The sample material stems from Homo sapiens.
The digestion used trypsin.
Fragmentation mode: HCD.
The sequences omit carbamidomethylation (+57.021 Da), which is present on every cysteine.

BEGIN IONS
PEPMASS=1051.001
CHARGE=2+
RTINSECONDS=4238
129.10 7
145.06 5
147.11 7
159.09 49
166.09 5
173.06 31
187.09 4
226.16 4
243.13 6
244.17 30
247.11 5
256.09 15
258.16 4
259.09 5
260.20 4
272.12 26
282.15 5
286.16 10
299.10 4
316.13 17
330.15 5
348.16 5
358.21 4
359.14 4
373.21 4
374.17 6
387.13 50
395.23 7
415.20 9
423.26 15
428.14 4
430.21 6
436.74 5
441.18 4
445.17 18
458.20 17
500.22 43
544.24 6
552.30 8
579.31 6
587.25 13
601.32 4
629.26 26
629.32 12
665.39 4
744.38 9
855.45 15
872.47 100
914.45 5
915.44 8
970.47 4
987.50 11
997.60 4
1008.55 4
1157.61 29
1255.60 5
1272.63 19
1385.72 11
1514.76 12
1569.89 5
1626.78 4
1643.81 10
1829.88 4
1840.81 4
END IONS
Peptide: [Carbamyl]-EVWEELDGLDPNRFNPK
Posterior probability: 99%
Calculated monoisotopic mass: 2099.9912 Da; Bonds covered: 12 of 16; Protein match: Nucleobindin-1 (NUCB1, Q02818); Position in protein: 230-246; Protein's organism: Homo sapiens; Neutral mass: 2099.987 Da; Stretches of unproven order: G8-L9, P11-F14
Identified fragments:
129.10 → y1-H2O+
145.06 → a1+
147.11 → y1+
159.09 → imm W
173.06 → b1+
226.16 → y2-H2O+
243.13 → EL internal
244.17 → y2+
258.16 → VW-CO internal
259.09 → EE internal
272.12 → b2+
286.16 → VW internal
316.13 → WE internal
358.21 → y3+
415.20 → VWE internal
430.21 → a3+
445.17 → WEE internal
458.20 → b3+
544.24 → VWEE internal
579.31 → y10++
587.25 → b4+
629.32 → PNRFN internal
855.45 → y7-NH3+
872.47 → y7+
915.44 → y15++
970.47 → y8-NH3+
987.50 → y8+
1157.61 → y10+
1255.60 → y11-NH3+
1272.63 → y11+
1385.72 → y12+
1514.76 → y13+
1626.78 → y14-NH3+
1643.81 → y14+
1829.88 → y15+
1840.81 → b15-NH3+